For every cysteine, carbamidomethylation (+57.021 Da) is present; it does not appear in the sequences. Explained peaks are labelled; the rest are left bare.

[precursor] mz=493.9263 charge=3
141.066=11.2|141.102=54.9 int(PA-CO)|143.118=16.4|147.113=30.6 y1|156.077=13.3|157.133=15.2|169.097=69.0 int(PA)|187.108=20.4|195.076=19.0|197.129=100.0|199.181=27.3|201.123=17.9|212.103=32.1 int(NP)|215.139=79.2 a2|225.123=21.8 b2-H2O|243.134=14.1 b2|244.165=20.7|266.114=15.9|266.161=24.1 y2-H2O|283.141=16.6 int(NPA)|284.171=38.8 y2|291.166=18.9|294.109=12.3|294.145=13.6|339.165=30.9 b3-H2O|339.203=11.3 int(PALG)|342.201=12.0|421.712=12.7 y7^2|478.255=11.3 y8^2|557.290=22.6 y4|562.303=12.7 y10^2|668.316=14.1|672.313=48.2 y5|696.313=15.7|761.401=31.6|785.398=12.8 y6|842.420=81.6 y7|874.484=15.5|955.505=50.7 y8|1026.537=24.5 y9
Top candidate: ELNPALGIDCLHK (0.99)
Mods: only the fixed ones | Formula: C64H106N18O20S | Calculated mass: 1478.7551 Da | Precursor error: +1.3 ppm | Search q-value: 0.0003 | Measured neutral mass: 1478.757 Da
Looks chimeric with: ILDLIESGK, charge 2, m/z 494.29; its peaks: 291.166 -> y3, 342.201 -> b3, 761.401 -> y7, 874.484 -> y8

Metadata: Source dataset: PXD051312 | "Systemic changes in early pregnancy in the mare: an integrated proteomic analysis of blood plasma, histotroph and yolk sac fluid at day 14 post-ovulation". Sample origin: Equus caballus. The study examines systemic proteome changes in early equine pregnancy by comparing blood plasma from pregnant and non-pregnant Thoroughbred mares at day 14 after ovulation. Plasma results were aligned with proteomes of uterine fluid (histotroph) and conceptus yolk sac fluid from 14-day pregnant mares. Plasma lysed in Na2CO3 with inhibitors, sonicated, urea/thiourea denatured, reduced (DTT), alkylated (iodoacetamide), Lys-C/trypsin digested, lipids precipitated with formic acid, desalted; processed in batches of 12; LC-MS/MS on Orbitrap (Exactive Plus / Exploris 480). Proteins were proteolysed with trypsin. Precursor fragmentation: HCD.